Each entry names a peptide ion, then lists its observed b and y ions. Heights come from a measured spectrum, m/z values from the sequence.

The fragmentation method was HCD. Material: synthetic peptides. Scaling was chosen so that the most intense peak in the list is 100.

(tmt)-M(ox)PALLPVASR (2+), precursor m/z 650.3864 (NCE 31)
m=175.119;h=11.0 "y1"
m=262.151;h=1.0 "y2"
m=333.188;h=1.0 "y3"
m=377.206;h=27.0 "b1"
m=462.287;h=1.0 "y9++"
m=529.309;h=10.0 "y5"
m=545.295;h=2.0 "b3"
m=642.393;h=6.0 "y6"
m=658.380;h=7.0 "b4"
m=755.477;h=6.0 "y7"
m=771.464;h=16.0 "b5"
m=826.515;h=3.0 "y8"
m=923.567;h=100.0 "y9"
m=967.585;h=3.0 "b7"
m=1038.622;h=2.0 "b8"
m=1125.654;h=3.0 "b9"

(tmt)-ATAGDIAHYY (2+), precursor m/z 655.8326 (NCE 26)
m=182.081;h=1.0 "y1"
m=345.145;h=8.0 "y2"
m=482.203;h=16.0 "y3"
m=483.764;h=100.0 "b8++"
m=553.241;h=3.0 "y4"
m=565.296;h=57.0 "b9++"
m=645.341;h=31.0 "b5"
m=666.325;h=7.0 "y5"
m=758.425;h=14.0 "b6"
m=829.462;h=98.0 "b7"
m=966.521;h=11.0 "b8"
m=1010.458;h=1.0 "y9"

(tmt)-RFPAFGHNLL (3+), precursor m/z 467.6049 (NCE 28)
m=132.102;h=1.0 "y1"
m=245.186;h=3.0 "y2"
m=386.211;h=100.0 "y7++"
m=453.263;h=5.0 "b6++"
m=521.793;h=47.0 "b7++"
m=578.814;h=36.0 "b8++"
m=635.356;h=3.0 "b9++"

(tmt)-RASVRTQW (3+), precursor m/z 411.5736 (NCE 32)
m=193.639;h=34.6 "b1++"
m=205.097;h=38.3 "y1"
m=229.158;h=11.1 "b2++"
m=272.674;h=8.6 "b3++"
m=322.208;h=6.2 "b4++"
m=333.156;h=2.5 "y2"
m=386.271;h=3.7 "b1"
m=400.259;h=8.6 "b5++"
m=450.782;h=100.0 "b6++"
m=514.812;h=22.2 "b7++"
m=590.305;h=16.1 "y4"
m=643.409;h=3.7 "b4"
m=689.373;h=9.9 "y5"
m=776.405;h=16.1 "y6"
m=847.442;h=16.1 "y7"

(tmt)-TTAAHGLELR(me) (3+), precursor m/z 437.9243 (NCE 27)
m=189.135;h=12.0 "y1"
m=302.219;h=25.0 "y2"
m=356.203;h=33.0 "b5++"
m=369.716;h=44.0 "y6++"
m=384.714;h=27.0 "b6++"
m=405.235;h=3.0 "y7++"
m=431.261;h=13.0 "y3"
m=432.266;h=26.0 "b2"
m=441.256;h=7.0 "b7++"
m=503.303;h=34.0 "b3"
m=505.777;h=17.0 "b8++"
m=544.345;h=16.0 "y4"
m=574.340;h=100.0 "b4"
m=601.367;h=89.0 "y5"
m=738.426;h=6.0 "y6"

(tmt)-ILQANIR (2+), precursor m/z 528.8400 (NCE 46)
m=175.119;h=100.0 "y1"
m=288.203;h=16.0 "y2"
m=343.254;h=67.0 "b1"
m=402.246;h=6.0 "y3"
m=456.338;h=75.0 "b2"
m=473.283;h=9.0 "y4"
m=584.397;h=67.0 "b3"
m=601.342;h=9.0 "y5"
m=655.434;h=29.0 "b4"
m=714.426;h=28.0 "y6"
m=769.477;h=22.0 "b5"

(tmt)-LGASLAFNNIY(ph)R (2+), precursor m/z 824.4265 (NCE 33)
m=175.119;h=83.0 "y1"
m=343.254;h=100.0 "b1"
m=400.276;h=44.0 "b2"
m=418.149;h=19.0 "y2"
m=531.233;h=15.0 "y3"
m=558.345;h=52.0 "b4"
m=645.276;h=36.0 "y4"
m=671.429;h=49.0 "b5"
m=742.466;h=86.0 "b6"
m=759.319;h=19.0 "y5"
m=889.534;h=32.0 "b7"
m=906.387;h=24.0 "y6"
m=977.424;h=46.0 "y7"
m=1003.577;h=19.0 "b8"
m=1117.620;h=33.0 "b9"
m=1177.540;h=30.0 "y9"
m=1230.704;h=16.0 "b10"
m=1248.577;h=17.0 "y10"
m=1305.599;h=72.0 "y11"
m=1473.734;h=33.0 "b11"

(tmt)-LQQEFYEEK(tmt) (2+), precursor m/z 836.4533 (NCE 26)
m=343.254;h=100.0 "b1"
m=376.276;h=89.0 "y1"
m=471.313;h=68.0 "b2"
m=505.318;h=72.0 "y2"
m=599.371;h=40.0 "b3"
m=634.361;h=42.0 "y3"
m=728.414;h=75.0 "b4"
m=797.424;h=57.0 "y4"
m=875.482;h=48.0 "b5"
m=944.493;h=72.0 "y5"
m=1038.546;h=30.0 "b6"
m=1073.535;h=45.0 "y6"
m=1167.588;h=53.0 "b7"
m=1201.594;h=50.0 "y7"
m=1296.631;h=52.0 "b8"
m=1329.652;h=73.0 "y8"

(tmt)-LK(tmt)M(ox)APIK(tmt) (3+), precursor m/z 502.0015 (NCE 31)
m=293.710;h=13.0 "y3++"
m=343.254;h=16.0 "b1"
m=350.760;h=26.0 "b2++"
m=376.276;h=36.0 "y1"
m=424.277;h=26.0 "b3++"
m=459.796;h=62.0 "b4++"
m=489.360;h=13.0 "y2"
m=508.322;h=2.0 "b5++"
m=564.864;h=9.0 "b6++"
m=581.375;h=20.0 "y6++"
m=586.413;h=100.0 "y3"
m=657.450;h=20.0 "y4"
m=804.485;h=4.0 "y5"

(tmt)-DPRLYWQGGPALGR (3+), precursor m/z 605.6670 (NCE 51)
m=175.119;h=27.0 "y1"
m=232.140;h=7.0 "y2"
m=299.679;h=5.0 "b3++"
m=345.197;h=100.0 "b1"
m=416.262;h=4.0 "y4"
m=437.753;h=2.0 "b5++"
m=442.250;h=3.0 "b2"
m=530.792;h=1.0 "b6++"
m=570.336;h=4.0 "y6"
m=594.822;h=2.0 "b7++"
m=623.333;h=2.0 "b8++"
m=627.357;h=11.0 "y7"
m=651.843;h=4.0 "b9++"
m=700.370;h=1.0 "b10++"
m=735.888;h=3.0 "b11++"
m=755.416;h=5.0 "y8"
m=874.498;h=1.0 "b5"
m=941.495;h=5.0 "y9"
m=1104.558;h=2.0 "y10"
m=1217.643;h=2.0 "y11"

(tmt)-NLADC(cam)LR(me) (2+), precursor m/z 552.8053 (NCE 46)
m=189.135;h=100.0 "y1"
m=302.219;h=9.0 "y2"
m=344.213;h=71.0 "b1"
m=457.297;h=51.0 "b2"
m=462.249;h=54.0 "y3"
m=528.334;h=30.0 "b3"
m=577.276;h=6.0 "y4"
m=643.361;h=74.0 "b4"
m=648.313;h=7.0 "y5"
m=761.397;h=4.0 "y6"
m=803.392;h=6.0 "b5"

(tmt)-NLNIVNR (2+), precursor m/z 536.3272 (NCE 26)
m=175.119;h=100.0 "y1"
m=289.162;h=9.7 "y2"
m=344.213;h=29.2 "b1"
m=388.230;h=9.7 "y3"
m=457.297;h=18.1 "b2"
m=501.314;h=8.3 "y4"
m=571.340;h=36.1 "b3"
m=615.357;h=19.4 "y5"
m=684.424;h=65.3 "b4"
m=728.441;h=20.8 "y6"
m=783.493;h=51.4 "b5"
m=897.536;h=48.6 "b6"